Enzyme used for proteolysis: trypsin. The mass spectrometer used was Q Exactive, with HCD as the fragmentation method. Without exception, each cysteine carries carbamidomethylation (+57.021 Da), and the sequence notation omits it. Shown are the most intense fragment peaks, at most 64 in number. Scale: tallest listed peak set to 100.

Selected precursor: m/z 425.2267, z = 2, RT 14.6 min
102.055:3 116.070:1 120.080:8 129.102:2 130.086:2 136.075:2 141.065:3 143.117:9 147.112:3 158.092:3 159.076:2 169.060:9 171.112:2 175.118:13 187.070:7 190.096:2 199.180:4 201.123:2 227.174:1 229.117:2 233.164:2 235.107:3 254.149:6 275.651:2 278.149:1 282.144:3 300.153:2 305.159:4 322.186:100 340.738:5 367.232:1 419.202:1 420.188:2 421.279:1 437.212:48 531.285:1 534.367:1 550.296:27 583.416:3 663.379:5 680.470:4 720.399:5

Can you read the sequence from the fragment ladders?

Neutral mass 848.439 Da (precursor m/z 425.2267, 2+).

y ladder (C-terminus first), start = water + proton (19.018):
y1 175.118: +156.100 = R
y2 322.186: +147.068 = F
y3 437.212: +115.026 = D
y4 550.296: +113.084 = L/I
y5 663.379: +113.083 = L/I
y6 720.399: +57.020 = G
What remains between the final y ion and the whole peptide (MH+)? 129.05 = E

b series read N-terminus first; origin at a proton (1.007):
b ion 187.070: +186.063 = possibly W, or A + D, or E + G (order not shown)
b ion 300.153: +113.083 = L/I

The peptide assignment is EGLLDFR, for which the calculated mass is 848.439 Da. Note that the steps do not separate L from I.

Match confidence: high, 99%
Interpreted peaks: 322.186 -> y2, 437.212 -> y3, 550.296 -> y4, 175.118 -> y1, 143.117 -> int(GL-CO), 169.060 -> b2-H2O, 120.080 -> imm. F, 187.070 -> b2, 720.399 -> y6, 663.379 -> y5, 305.159 -> y2-NH3, 199.180 -> int(LL-CO), 102.055 -> a1, 282.144 -> b3-H2O, 158.092 -> y1-NH3, 229.117 -> int(LD), 159.076 -> a2, 171.112 -> int(GL), 201.123 -> int(LD-CO), 275.651 -> y4 2+, 420.188 -> y3-NH3, 300.153 -> b3, 419.202 -> y3-H2O, 227.174 -> int(LL)